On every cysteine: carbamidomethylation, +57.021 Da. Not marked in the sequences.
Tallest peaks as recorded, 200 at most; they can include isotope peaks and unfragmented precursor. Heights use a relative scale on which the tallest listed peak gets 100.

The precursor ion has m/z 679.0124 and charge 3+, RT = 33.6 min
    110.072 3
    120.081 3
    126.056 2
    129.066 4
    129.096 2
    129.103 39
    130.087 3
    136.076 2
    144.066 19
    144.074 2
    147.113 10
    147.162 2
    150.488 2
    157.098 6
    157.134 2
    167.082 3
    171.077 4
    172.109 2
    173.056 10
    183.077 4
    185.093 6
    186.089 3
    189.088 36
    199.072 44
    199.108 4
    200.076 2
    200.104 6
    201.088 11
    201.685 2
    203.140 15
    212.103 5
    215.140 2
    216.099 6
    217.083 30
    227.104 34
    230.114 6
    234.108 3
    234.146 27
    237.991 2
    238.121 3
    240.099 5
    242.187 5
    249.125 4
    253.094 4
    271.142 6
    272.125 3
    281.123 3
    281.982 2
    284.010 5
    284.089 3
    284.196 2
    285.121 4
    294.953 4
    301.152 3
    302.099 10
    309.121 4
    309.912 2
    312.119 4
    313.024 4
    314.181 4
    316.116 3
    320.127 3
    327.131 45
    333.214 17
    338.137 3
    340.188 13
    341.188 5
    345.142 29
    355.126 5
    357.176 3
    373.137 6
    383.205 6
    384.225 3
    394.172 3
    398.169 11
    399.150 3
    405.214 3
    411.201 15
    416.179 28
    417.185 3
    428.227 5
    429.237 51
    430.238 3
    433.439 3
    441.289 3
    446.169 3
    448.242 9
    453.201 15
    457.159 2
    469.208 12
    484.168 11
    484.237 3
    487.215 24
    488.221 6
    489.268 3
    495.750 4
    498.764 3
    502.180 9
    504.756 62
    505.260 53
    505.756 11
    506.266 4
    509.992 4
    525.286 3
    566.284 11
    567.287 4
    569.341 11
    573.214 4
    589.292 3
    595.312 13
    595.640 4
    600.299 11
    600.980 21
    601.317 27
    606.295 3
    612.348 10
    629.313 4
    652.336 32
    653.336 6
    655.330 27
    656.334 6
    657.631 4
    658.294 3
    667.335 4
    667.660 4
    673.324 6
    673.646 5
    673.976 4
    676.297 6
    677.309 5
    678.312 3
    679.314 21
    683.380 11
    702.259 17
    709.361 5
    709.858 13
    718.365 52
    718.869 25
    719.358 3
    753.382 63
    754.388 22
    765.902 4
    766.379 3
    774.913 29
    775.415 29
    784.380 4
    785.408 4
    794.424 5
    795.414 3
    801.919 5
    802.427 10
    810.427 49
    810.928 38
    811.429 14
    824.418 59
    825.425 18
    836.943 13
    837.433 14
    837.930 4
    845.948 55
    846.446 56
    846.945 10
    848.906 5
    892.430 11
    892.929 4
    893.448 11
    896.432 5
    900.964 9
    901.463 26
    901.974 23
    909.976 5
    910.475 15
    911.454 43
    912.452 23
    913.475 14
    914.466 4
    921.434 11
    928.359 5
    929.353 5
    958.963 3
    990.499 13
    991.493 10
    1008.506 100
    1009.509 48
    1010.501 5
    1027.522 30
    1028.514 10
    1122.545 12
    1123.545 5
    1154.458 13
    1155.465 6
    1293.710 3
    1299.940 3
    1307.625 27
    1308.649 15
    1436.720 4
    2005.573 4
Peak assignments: 147.113 y1; 234.146 y2; 333.214 y3; 448.242 y4; 652.336 y6; 753.382 y7; 824.418 y8; 911.454 y9; 1008.506 y10; 504.756 y10++; 1122.545 y11; 1307.625 y13; 718.365 y14++; 774.913 y15++; 810.427 y16++; 845.948 y17++; 909.976 y18++; 217.083 b2; 345.142 b3; 416.179 b4; 487.215 b5; 600.299 b6; 913.475 b9; 1027.522 b10; 129.103 y1-H2O; 130.087 y1-NH3; 893.448 y9-H2O; 990.499 y10-H2O; 495.750 y10-H2O++; 709.361 y14-H2O++; 709.858 y14-NH3++; 765.902 y15-H2O++; 801.919 y16-NH3++; 836.943 y17-H2O++; 837.433 y17-NH3++; 900.964 y18-H2O++; 901.463 y18-NH3++; 199.072 b2-H2O; 327.131 b3-H2O; 398.169 b4-H2O; 399.150 b4-NH3; 469.208 b5-H2O; 892.430 b18-H2O++; 189.088 a2; 157.098 PS-CO internal; 167.082 PS-H2O internal; 172.109 QA-CO internal; 173.056 GD internal; 185.093 PS internal; 186.089 GQ internal; 200.104 QA internal; 212.103 NP internal; 230.114 TQ internal; 242.187 IK internal; 249.125 TF internal; 271.142 QAA internal; 272.125 GDV internal; 301.152 TQA internal; 314.181 KGQ internal; 320.127 FGD internal; 357.176 PSAT internal; 384.225 QAAI internal; 428.227 KGQN internal; 120.081 F immonium; 200.076 b2-H2O M+1; 417.185 b4 M+1; 488.221 b5 M+1; 505.260 y10++ M+1; 653.336 y6 M+1; 718.869 y14++ M+1; 754.388 y7 M+1; 775.415 y15++ M+1; 802.427 y16-NH3++ M+1; 810.928 y16++ M+1; 811.429 y16++ M+2; 825.425 y8 M+1; 837.930 y17-NH3++ M+1; 846.446 y17++ M+1; 846.945 y17++ M+2; 892.929 b18-H2O++ M+1; 912.452 y9 M+1; 991.493 y10-H2O M+1; 1009.509 y10 M+1; 1123.545 y11 M+1
First choice: DTQAAIKGQNPSATFGDVSK
Conf.: high
Other possibilities: none
Elemental formula: C86H139N25O32; Explained intensity: 67%; Bond coverage: 16 of 19; Protein: TOX high mobility group box family member 2 (TOX2, Q96NM4); Location: 268-287; Taxon: Homo sapiens; Measured neutral mass: 2034.015 Da; Stretches of unproven order: D1-T2, G8-Q9, F15-G16

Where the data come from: Material from Homo sapiens was analysed. For digestion, trypsin was used. Precursor fragmentation: HCD.